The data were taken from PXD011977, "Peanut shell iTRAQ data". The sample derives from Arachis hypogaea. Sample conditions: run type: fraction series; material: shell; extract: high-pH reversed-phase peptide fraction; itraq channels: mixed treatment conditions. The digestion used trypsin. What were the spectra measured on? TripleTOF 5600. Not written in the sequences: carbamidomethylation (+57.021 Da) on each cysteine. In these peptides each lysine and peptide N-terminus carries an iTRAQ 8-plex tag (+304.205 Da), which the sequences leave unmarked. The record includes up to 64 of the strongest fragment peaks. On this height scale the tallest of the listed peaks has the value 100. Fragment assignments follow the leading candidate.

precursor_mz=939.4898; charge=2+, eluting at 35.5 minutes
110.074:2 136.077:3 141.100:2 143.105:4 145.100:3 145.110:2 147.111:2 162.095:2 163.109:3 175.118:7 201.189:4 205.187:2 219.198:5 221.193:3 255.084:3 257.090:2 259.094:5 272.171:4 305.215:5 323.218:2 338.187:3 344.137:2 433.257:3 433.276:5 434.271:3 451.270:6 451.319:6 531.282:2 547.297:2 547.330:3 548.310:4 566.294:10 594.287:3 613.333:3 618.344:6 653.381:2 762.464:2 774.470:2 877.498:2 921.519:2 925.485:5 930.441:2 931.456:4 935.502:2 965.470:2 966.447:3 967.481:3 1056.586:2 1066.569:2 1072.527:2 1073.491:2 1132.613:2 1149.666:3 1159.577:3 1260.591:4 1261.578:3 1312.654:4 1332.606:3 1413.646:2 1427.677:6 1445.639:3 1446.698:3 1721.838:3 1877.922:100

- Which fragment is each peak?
  y4+ 566.29 | y1+ 175.12 | b10+ 1427.68 | b3+ 618.34 | y3+ 451.27 | b1+ 433.28 | intact tag 305.22 | b9+ 1312.65 | y10+ 1260.59 | Imm-Y 136.08 | y3-H2O+ 433.26 | y2+ 338.19 | b7+ 1066.57 | b6-H2O+ 935.50 | y8+ 1072.53

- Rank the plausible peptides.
  QNATSFLMDDIYR
Match confidence: 99%

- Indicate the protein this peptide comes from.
  Pyrophosphate--fructose 6-phosphate 1-phosphotransferase subunit alpha (PFP-ALPHA, A0A445B0R4), residues 587 to 599.

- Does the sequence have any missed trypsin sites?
  The peptide contains none.

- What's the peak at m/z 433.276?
  Peak at m/z 433.276, assigned b1+: the first residue (Q), charge 1+.

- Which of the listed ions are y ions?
  y1, y2, y3, y4, y8 and y10.